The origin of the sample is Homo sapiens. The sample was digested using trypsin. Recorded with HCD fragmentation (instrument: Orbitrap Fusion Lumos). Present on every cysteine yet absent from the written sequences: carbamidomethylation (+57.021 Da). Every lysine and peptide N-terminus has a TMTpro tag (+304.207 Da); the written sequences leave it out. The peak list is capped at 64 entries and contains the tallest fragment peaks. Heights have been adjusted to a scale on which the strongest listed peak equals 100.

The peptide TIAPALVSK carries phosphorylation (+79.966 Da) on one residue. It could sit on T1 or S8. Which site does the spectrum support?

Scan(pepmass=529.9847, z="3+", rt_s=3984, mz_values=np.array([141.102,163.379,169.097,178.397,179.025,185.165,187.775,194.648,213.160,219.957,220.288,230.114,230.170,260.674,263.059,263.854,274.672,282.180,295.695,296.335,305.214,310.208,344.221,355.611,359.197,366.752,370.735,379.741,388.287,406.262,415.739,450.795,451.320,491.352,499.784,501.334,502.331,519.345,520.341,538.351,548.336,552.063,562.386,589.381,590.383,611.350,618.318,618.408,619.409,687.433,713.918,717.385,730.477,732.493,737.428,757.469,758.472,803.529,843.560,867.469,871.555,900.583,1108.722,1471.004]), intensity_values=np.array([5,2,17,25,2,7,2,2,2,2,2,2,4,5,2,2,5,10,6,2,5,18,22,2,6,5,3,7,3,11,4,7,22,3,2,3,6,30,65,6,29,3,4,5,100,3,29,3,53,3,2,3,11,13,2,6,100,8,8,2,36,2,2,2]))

It is S8, and not T1, that fits b3 at 590.383, b5 at 758.472 and b6 at 871.555. S8 is the site: TIAPALVS(+79.97)K.

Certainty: confident, 99%
Fragment annotation: AP-CO internal 141.102, AP internal 169.097, LV-CO internal 185.165, LV internal 213.160, y2-H3PO4++ 260.674, IAP internal 282.180, cleaved tag 305.214, y3-H3PO4++ 310.208, y3++ 359.197, y4-H3PO4++ 366.752, b1 406.262, y4++ 415.739, y6-H3PO4++ 450.795, y1 451.320, a2 491.352, y6++ 499.784, b2-H2O 501.334, b2 519.345, y2-H3PO4 520.341, a3 562.386, b3 590.383, y2 618.318, y3-H3PO4 619.409, b4 687.433, y3 717.385, a5 730.477, y4-H3PO4 732.493, b5 758.472, y5-H3PO4 803.529, a6 843.560, b6 871.555, y6-H3PO4 900.583